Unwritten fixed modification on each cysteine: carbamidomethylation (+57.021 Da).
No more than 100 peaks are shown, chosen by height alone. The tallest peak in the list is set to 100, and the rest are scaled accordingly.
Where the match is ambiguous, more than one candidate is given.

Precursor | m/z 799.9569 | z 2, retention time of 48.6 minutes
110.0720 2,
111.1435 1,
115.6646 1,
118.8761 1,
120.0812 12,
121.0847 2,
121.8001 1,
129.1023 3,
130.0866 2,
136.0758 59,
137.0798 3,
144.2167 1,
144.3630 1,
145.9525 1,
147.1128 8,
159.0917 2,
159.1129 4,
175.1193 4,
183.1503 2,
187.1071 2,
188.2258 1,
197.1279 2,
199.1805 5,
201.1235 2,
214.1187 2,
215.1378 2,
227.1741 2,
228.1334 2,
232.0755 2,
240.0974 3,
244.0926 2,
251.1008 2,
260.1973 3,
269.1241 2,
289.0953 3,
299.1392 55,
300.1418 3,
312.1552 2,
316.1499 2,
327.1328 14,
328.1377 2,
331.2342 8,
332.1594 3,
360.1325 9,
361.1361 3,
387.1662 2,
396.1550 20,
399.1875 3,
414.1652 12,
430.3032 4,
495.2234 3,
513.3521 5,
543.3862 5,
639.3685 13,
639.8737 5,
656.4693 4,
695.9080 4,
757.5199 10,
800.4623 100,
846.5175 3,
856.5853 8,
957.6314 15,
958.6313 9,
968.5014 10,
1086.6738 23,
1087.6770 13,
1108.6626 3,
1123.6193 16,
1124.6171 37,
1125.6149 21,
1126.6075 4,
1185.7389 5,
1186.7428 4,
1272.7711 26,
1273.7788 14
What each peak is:
mz,ion
147.1128,y1
260.1973,y2
331.2342,y3
430.3032,y4
543.3862,y5
656.4693,y6
757.5199,y7
856.5853,y8
957.6314,y9
1086.6738,y10
1185.7389,y11
1272.7711,y12
327.1328,b2
414.1652,b3
129.1023,y1-H2O
130.0866,y1-NH3
396.1550,b3-H2O
495.2234,b4-H2O
299.1392,a2
159.1129,int. SV-CO
187.1071,int. SV
197.1279,int. TL-H2O
199.1805,int. LL-CO
201.1235,int. TV
215.1378,int. TL
227.1741,int. LL
251.1008,int. YS
316.1499,int. SVE
136.0758,immonium Y
137.0798,immonium Y 13C
300.1418,a2 13C
328.1377,b2 13C
958.6313,y9 13C
1087.6770,y10 13C
1186.7428,y11 13C
1273.7788,y12 13C
Proposed sequence: YYSVETVTLLVALK
Certainty: 99%
PTMs: none; Calculated monoisotopic mass: 1597.8967 Da; Share of listed intensity explained: 55%; Order not fixed by the main ion series: none

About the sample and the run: The sample analysed here came from Homo sapiens. Conditions of this sample: run type: fraction series; strain: MHCC97H; material: cells; health: hepatocellular carcinoma; method: Q Exactive, data-dependent LC-MS/MS; fraction: fraction 16. The method of fragmentation was HCD.